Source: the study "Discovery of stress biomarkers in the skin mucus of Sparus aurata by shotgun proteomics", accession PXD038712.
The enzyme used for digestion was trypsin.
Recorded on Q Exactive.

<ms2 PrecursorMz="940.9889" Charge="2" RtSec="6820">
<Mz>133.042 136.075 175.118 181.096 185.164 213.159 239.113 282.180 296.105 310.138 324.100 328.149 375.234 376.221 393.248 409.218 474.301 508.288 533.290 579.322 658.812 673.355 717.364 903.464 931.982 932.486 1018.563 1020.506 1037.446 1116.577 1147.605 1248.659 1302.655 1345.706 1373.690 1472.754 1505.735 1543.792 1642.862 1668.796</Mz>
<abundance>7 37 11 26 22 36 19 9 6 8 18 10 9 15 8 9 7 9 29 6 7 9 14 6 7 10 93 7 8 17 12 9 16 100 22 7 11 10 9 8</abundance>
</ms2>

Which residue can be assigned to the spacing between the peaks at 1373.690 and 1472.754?
The distance between the peaks is 99.064, which fits the residue mass of valine (V), 99.068.

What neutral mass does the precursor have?
(m/z − 1.00728) × 2 = 1879.963 Da.

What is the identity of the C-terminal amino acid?
It is arginine (R).

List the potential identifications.
1. HTVAVAWGGVSVPNSPFR	high, 99%

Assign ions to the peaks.
y1 at 175.118, b2 at 239.113, b4 at 409.218, b5 at 508.288, b6 at 579.322, y6 at 717.364, y8 at 903.464, prec-H2O++ at 931.982, prec-H2O++ iso1 at 932.486, y11 at 1116.577, y12 at 1302.655, y13 at 1373.690, y14 at 1472.754, y15 at 1543.792, y16 at 1642.862